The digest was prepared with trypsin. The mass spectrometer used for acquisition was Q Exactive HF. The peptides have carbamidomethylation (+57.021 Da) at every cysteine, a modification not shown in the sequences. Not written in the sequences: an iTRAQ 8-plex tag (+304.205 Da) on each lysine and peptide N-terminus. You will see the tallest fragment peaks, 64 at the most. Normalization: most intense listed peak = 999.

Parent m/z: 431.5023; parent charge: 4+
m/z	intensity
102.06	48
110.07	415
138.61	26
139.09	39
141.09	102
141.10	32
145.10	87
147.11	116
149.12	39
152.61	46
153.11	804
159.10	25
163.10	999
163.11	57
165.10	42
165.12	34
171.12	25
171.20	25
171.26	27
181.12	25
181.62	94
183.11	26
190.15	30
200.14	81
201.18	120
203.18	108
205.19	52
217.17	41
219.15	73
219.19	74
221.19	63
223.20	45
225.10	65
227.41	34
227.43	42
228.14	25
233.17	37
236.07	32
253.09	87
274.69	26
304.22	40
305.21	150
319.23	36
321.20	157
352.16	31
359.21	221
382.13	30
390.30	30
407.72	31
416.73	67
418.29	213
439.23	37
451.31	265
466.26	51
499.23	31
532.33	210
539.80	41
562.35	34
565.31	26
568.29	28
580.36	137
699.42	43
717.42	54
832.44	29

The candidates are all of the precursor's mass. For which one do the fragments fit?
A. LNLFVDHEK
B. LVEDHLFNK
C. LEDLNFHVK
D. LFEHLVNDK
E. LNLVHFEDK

The answer is A, LNLFVDHEK.

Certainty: firm
Interpreted peaks:
451.31 y1
580.36 y2
717.42 y3
359.21 y3^2
832.44 y4
416.73 y4^2
466.26 y5^2
539.80 y6^2
418.29 b1
532.33 b2
562.35 y2-H2O
699.42 y3-H2O
407.72 y4-H2O^2
390.30 a1
352.16 int. VDH
382.13 int. DHE
499.23 int. FVDH
102.06 Imm-E
110.07 Imm-H
305.21 cleaved tag